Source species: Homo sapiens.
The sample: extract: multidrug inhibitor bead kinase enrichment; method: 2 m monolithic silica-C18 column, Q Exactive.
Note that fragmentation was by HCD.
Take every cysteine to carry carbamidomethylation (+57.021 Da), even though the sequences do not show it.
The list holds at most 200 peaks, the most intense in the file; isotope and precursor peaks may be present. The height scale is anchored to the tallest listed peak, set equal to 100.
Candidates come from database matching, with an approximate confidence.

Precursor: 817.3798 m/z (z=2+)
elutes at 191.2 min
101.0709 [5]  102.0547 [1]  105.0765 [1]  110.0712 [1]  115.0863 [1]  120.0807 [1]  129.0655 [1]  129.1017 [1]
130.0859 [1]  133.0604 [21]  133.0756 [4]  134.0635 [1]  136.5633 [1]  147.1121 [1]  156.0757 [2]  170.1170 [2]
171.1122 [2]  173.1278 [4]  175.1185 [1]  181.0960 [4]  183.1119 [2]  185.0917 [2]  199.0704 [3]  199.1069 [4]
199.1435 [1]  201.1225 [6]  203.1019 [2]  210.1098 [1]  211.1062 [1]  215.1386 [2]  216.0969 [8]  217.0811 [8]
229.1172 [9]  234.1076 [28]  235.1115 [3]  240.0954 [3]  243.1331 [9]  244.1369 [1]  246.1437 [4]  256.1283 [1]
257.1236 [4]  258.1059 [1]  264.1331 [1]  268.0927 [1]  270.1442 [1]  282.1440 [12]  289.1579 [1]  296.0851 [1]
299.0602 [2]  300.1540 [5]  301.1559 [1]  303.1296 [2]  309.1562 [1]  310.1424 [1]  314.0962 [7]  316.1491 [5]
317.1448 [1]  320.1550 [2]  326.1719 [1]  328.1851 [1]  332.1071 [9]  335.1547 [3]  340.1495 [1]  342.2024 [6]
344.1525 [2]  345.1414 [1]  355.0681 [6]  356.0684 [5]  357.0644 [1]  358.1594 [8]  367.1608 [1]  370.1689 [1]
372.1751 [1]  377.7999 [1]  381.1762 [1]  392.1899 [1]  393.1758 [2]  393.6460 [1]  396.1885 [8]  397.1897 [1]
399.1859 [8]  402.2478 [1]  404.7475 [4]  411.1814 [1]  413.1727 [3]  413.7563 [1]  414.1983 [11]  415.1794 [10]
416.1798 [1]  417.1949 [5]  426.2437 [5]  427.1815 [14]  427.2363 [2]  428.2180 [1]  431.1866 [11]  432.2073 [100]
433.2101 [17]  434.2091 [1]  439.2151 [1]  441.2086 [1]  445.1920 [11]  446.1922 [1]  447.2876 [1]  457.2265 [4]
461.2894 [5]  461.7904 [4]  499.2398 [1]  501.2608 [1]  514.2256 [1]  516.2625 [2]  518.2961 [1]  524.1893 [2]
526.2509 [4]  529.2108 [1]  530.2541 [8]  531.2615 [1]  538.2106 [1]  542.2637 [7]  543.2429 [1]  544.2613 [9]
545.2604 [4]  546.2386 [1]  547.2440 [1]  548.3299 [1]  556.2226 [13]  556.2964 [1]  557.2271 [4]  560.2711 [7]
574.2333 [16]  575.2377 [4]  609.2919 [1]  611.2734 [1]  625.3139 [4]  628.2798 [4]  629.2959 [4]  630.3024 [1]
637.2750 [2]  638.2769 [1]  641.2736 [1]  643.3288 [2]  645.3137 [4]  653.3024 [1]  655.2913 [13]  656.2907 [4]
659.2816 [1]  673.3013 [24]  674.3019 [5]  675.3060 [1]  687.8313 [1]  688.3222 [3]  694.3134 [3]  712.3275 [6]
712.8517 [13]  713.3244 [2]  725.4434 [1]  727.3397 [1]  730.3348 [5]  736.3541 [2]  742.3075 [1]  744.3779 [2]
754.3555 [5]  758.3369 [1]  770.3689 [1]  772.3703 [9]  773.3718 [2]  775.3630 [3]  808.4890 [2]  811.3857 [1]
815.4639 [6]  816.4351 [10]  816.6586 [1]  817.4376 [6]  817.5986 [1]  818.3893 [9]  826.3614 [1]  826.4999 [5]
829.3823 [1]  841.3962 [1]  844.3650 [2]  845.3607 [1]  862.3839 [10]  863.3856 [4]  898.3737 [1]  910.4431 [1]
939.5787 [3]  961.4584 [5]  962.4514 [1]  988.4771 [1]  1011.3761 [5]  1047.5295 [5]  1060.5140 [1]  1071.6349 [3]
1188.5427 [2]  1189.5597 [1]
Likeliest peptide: ESDLEVVSSQQPTTN, probability 99%
PTMs: none
Molecular formula: C66H108N18O30
Calculated mass: 1632.7479 Da
Mass error: -1.7 ppm
Protein match: C2 domain-containing protein 5 (C2CD5, Q86YS7)
Taxon: Homo sapiens
Precursor neutral mass: 1632.745 Da
Fragment matches:
101.07 → Imm-Q
102.05 → a1
133.06 → y1
134.06 → y1 M+1
171.11 → int(PT-CO)
181.10 → int(PT-H2O)
185.09 → int(TT-H2O)
199.07 → b2-H2O
199.11 → int(PT)
199.14 → int(VV)
201.12 → int(DL-CO)
203.10 → int(TT)
215.14 → int(LE-CO)
216.10 → y2-H2O
217.08 → b2
229.12 → int(DL)
234.11 → y2
235.11 → y2 M+1
243.13 → int(LE)
244.14 → int(LE) M+1
257.12 → int(QQ)
282.14 → int(PTT-H2O)
300.15 → int(PTT)
301.16 → int(PTT) M+1
303.13 → int(SSQ)
314.10 → b3-H2O
316.15 → int(SDL)
317.14 → y3-H2O
328.19 → int(EVV)
332.11 → b3
335.15 → y3
340.15 → int(DLE-H2O)
342.20 → int(LEV)
344.15 → int(SQQ)
358.16 → int(DLE)
414.20 → y4-H2O
415.18 → y4-NH3
416.18 → y4-NH3 M+1
417.19 → a4
427.18 → b4-H2O
431.19 → int(SSQQ)
432.21 → y4
433.21 → y4 M+1
434.21 → y4 M+2
441.21 → int(SQQP)
445.19 → b4
446.19 → b4 M+1
457.23 → int(DLEV)
543.24 → y5-NH3
546.24 → a5
547.24 → a5 M+1
556.22 → b5-H2O
557.23 → b5-H2O M+1
560.27 → y5
574.23 → b5
575.24 → b5 M+1
655.29 → b6-H2O
656.29 → b6-H2O M+1
673.30 → b6
674.30 → b6 M+1
675.31 → b6 M+2
688.32 → y6
744.38 → a7
754.36 → b7-H2O
772.37 → b7
773.37 → b7 M+1
775.36 → y7
841.40 → b8-H2O
862.38 → y8
863.39 → y8 M+1
961.46 → y9
1060.51 → y10